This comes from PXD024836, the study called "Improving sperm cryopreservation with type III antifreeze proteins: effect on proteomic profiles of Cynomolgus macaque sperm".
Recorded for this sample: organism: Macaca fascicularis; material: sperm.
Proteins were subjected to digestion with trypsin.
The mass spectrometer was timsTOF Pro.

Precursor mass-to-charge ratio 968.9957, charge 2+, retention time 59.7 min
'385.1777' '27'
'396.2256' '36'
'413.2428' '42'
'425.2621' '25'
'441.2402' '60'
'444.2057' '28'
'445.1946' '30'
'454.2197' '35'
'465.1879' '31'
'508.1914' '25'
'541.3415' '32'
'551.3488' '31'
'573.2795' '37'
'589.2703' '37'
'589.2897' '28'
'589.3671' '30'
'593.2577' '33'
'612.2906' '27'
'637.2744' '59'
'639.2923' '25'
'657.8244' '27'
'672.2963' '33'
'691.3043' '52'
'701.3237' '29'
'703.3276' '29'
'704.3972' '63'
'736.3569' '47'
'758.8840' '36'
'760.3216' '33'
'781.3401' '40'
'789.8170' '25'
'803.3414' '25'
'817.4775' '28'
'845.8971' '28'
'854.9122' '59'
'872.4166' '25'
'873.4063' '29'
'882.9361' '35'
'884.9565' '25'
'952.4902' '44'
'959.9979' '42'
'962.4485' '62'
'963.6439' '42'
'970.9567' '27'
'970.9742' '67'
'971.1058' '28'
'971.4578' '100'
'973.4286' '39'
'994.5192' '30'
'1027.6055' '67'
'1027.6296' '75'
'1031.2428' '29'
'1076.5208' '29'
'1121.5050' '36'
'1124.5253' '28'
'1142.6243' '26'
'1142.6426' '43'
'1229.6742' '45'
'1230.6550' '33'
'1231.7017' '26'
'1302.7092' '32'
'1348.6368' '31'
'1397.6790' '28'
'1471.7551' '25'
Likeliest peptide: TATESFASDPILYRPVAV
Certainty: fairly high, 90%
PTMs: none
Formula: C88H137N21O28
Mass error: -9.0 ppm
Matched intensity: 19%
Cleavages seen: 8 of 17
Assigned peaks:
'385.1777' '27' (b4-H2O)
'396.2256' '36' (unknown)
'413.2428' '42' (unknown)
'425.2621' '25' (unknown)
'441.2402' '60' (unknown)
'444.2057' '28' (unknown)
'445.1946' '30' (unknown)
'454.2197' '35' (unknown)
'465.1879' '31' (unknown)
'508.1914' '25' (unknown)
'541.3415' '32' (y5)
'551.3488' '31' (unknown)
'573.2795' '37' (unknown)
'589.2703' '37' (unknown)
'589.2897' '28' (unknown)
'589.3671' '30' (unknown)
'593.2577' '33' (unknown)
'612.2906' '27' (unknown)
'637.2744' '59' (b6)
'639.2923' '25' (unknown)
'657.8244' '27' (unknown)
'672.2963' '33' (unknown)
'691.3043' '52' (unknown)
'701.3237' '29' (unknown)
'703.3276' '29' (unknown)
'704.3972' '63' (y6)
'736.3569' '47' (unknown)
'758.8840' '36' (unknown)
'760.3216' '33' (unknown)
'781.3401' '40' (unknown)
'789.8170' '25' (unknown)
'803.3414' '25' (unknown)
'817.4775' '28' (y7)
'845.8971' '28' (unknown)
'854.9122' '59' (unknown)
'872.4166' '25' (unknown)
'873.4063' '29' (unknown)
'882.9361' '35' (y16²⁺)
'884.9565' '25' (unknown)
'952.4902' '44' (unknown)
'959.9979' '42' (precursor-H2O²⁺)
'962.4485' '62' (unknown)
'963.6439' '42' (unknown)
'970.9567' '27' (unknown)
'970.9742' '67' (unknown)
'971.1058' '28' (unknown)
'971.4578' '100' (unknown)
'973.4286' '39' (unknown)
'994.5192' '30' (unknown)
'1027.6055' '67' (unknown)
'1027.6296' '75' (y9)
'1031.2428' '29' (unknown)
'1076.5208' '29' (unknown)
'1121.5050' '36' (unknown)
'1124.5253' '28' (unknown)
'1142.6243' '26' (unknown)
'1142.6426' '43' (y10)
'1229.6742' '45' (y11)
'1230.6550' '33' (unknown)
'1231.7017' '26' (unknown)
'1302.7092' '32' (unknown)
'1348.6368' '31' (unknown)
'1397.6790' '28' (unknown)
'1471.7551' '25' (unknown)